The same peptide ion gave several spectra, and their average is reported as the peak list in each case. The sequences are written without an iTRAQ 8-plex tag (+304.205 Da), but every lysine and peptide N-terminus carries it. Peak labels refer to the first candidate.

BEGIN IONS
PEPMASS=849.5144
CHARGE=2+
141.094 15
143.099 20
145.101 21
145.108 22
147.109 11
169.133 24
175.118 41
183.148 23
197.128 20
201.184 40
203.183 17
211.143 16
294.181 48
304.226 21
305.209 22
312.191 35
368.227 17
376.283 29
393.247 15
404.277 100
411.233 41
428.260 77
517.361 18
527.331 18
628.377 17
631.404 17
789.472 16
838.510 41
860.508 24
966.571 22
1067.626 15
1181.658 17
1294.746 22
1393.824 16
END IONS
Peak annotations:
internal-VP-CO	169.133
y1	175.118
internal-PI-CO	183.148
internal-VP	197.128
internal-PI	211.143
internal-PIT-H2O	294.181
intact tag	305.209
internal-PIT	312.191
a1	376.283
b1	404.277
y4-NH3	411.233
y4	428.260
b2	517.361
y5	527.331
y6	628.377
b3	631.404
b5	789.472
y8	838.510
b6	860.508
y10	966.571
y11	1067.626
y12	1181.658
y13	1294.746
Best candidate: VLNTGAPITVPVGR (prob. 99%)
Mods: only the fixed ones; Calculated mass: 1697.0143 Da; Explained intensity: 77%; Backbone bonds with an ion: 10 of 13; Order not fixed by the main ion series: P7-I8, P11-G13

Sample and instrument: Taxon: Arabidopsis thaliana. The method of fragmentation was HCD.